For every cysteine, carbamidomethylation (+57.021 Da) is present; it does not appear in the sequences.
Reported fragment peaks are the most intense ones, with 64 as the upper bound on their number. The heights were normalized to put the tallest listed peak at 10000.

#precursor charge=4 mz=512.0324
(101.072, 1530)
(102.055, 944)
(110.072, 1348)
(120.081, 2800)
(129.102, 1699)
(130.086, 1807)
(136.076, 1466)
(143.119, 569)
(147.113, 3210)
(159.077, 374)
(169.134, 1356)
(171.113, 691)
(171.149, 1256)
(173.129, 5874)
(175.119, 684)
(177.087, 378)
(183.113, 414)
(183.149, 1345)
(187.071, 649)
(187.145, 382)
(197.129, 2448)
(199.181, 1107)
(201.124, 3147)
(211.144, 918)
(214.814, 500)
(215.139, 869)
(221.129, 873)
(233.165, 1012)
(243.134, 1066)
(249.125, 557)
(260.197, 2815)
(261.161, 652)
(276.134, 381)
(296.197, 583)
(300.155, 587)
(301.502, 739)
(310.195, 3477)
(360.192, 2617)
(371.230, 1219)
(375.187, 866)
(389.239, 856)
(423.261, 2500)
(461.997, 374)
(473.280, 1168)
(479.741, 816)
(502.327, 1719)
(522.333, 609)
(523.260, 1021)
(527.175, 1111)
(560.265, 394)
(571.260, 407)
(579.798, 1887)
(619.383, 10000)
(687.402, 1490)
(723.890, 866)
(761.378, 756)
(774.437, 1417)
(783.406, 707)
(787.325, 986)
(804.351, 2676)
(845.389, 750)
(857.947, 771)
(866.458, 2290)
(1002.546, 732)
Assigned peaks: 147.113 y_1 +K, 260.197 y_2 +L, 389.239 y_3 +E, 502.327 y_4 +L, 687.402 y_6 +GQ, 774.437 y_7 +S, 1002.546 y_9 +DL, 723.890 y_13++, 866.458 y_16++ +GEV, 201.124 b_2 +LS, 371.230 b_4 +LG, 579.798 b_11++, 129.102 y_1-H2O, 130.086 y_1-NH3, 857.947 y_16-NH3++, 183.113 b_2-H2O, 296.197 b_3-H2O, 173.129 a_2, 300.155 int(LGE), 101.072 imm(Q), 102.055 imm(E), 110.072 imm(H)
Possible peptides:
  LSLGEVGHHIDLSGQLELK - toss-up
  LSLGEVGHHIDLSGQIELK - toss-up
Mass alone cannot separate the I and L versions.

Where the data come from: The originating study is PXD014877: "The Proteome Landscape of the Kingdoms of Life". Automated in-StageTip (PreOmics iST) lysis, reduction and alkylation at 95 °C, trypsin/LysC digestion; eukaryotic peptides fractionated into 8 high-pH reversed-phase fractions; nanoLC on uPAC micropillar columns, label-free DDA on Q Exactive HF-X. Sample details: organism: Gallus gallus; fraction: high-pH fraction 7. Peptides were produced with trypsin as the protease. MS2 fragmentation method: HCD.